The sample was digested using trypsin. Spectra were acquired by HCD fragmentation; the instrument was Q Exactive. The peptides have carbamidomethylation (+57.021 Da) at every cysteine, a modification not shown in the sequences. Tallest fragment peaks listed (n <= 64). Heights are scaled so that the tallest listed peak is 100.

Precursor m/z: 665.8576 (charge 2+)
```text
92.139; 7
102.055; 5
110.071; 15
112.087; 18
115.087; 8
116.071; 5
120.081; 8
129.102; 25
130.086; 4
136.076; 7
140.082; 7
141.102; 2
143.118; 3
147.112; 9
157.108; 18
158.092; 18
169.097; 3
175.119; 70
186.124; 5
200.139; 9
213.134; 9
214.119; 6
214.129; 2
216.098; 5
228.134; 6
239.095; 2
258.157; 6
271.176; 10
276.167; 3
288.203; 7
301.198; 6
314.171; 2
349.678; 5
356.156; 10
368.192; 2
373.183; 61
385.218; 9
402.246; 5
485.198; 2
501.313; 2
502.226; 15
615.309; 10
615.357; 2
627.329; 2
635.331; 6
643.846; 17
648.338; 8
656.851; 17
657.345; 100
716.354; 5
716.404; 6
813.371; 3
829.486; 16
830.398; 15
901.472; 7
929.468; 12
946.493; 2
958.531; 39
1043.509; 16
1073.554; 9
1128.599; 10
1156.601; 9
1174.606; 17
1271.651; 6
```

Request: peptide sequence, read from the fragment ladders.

The precursor at m/z 665.8576, charge 2+, has a neutral mass of 1329.701 Da.

y ions, from the C-terminus, starting at water plus a proton (19.018):
y1 175.119: +156.101 = R
y2 288.203: +113.084 = L/I
y3 402.246: +114.043 = N
y4 501.313: +99.067 = V
y5 615.357: +114.044 = N
y6 716.404: +101.047 = T
y7 829.486: +113.082 = L/I
y8 958.531: +129.045 = E
y9 1073.554: +115.023 = D
y10 1174.606: +101.052 = T
What is left from the last y ion to MH+: 156.10 = R

The b series goes from the N-terminus, and its starting value is a proton (1.007):
b2 258.157: +257.150 = perhaps E + K, or R + T (order unknown)
b3 373.183: +115.026 = D
b4 502.226: +129.043 = E
b5 615.309: +113.083 = L/I
b6 716.354: +101.045 = T
b7 830.398: +114.044 = N
b8 929.468: +99.070 = V
b9 1043.509: +114.041 = N
b10 1156.601: +113.092 = L/I
Delta (MH+ - H2O - last b): 156.10 = R

The matched peptide reads RTDELTNVNLR and has a calculated mass of 1329.700 Da. The masses do not tell L from I, so that choice is not read from the ladders.

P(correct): 0.99
Peak annotations:
- imm. E, 102.055
- imm. R-NH3, 112.087
- y1-H2O, 157.108
- y1-NH3, 158.092
- y1, 175.119
- internal-NV-CO, 186.124
- internal-NL-CO, 200.139
- internal-NV, 214.119
- internal-TN, 216.098
- internal-NL, 228.134
- b2, 258.157
- y2-NH3, 271.176
- y2, 288.203
- b6-H2O^2, 349.678
- b3-NH3, 356.156
- b3, 373.183
- y3-NH3, 385.218
- y3, 402.246
- b4-NH3, 485.198
- y4, 501.313
- b4, 502.226
- b5, 615.309
- y5, 615.357
- p-H2O^2, 656.851
- p-NH3^2, 657.345
- b6, 716.354
- y6, 716.404
- b7-NH3, 813.371
- y7, 829.486
- b7, 830.398
- a8, 901.472
- b8, 929.468
- y8, 958.531
- b9, 1043.509
- y9, 1073.554
- a10, 1128.599
- b10, 1156.601
- y10, 1174.606